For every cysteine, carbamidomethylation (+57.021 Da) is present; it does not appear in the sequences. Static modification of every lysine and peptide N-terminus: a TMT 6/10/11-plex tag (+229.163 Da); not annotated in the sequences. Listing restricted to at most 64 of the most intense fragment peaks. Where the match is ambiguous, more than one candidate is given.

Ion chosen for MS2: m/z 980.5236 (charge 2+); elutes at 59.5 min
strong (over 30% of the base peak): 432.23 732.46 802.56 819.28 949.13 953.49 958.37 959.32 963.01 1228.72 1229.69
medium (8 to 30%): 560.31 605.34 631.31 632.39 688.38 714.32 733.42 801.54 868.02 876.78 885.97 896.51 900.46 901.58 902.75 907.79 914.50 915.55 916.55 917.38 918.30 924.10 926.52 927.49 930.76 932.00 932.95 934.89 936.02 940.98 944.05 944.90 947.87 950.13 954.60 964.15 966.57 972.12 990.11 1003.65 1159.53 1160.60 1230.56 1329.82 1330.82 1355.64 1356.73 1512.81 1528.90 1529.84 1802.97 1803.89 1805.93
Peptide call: SDQATPESNPVTQK (99%)
PTMs: only the fixed ones | Chemical formula: C77[13C]8H140N20[15N]2O30 | Precursor mass error: +0.6 ppm | Share of listed intensity explained: 24% | Backbone bonds with an ion: 8 of 13 | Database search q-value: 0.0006 | From protein: Zinc finger ZZ-type and EF-hand domain-containing protein 1 (Zzef1, Q5SSH7) | Neutral mass: 1959.033 Da
Fragment annotation: 432.23 is b2, 560.31 is b3, 605.34 is y3, 631.31 is b4, 714.32 is b5-H2O, 732.46 is b5, 801.54 is y5, 915.55 is y6, 958.37 is b7, 1159.53 is b9, 1228.72 is y9, 1329.82 is y10, 1355.64 is b11, 1528.90 is y12

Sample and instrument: In terms of species, the sample is from Mus musculus. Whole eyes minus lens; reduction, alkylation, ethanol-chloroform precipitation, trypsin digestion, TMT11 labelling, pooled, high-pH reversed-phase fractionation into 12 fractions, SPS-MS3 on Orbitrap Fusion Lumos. Proteins were proteolysed with trypsin. MS instrument: Orbitrap Fusion Lumos | fragmentation: CID. Low-resolution MS/MS; allow 0.5 m/z on fragment masses.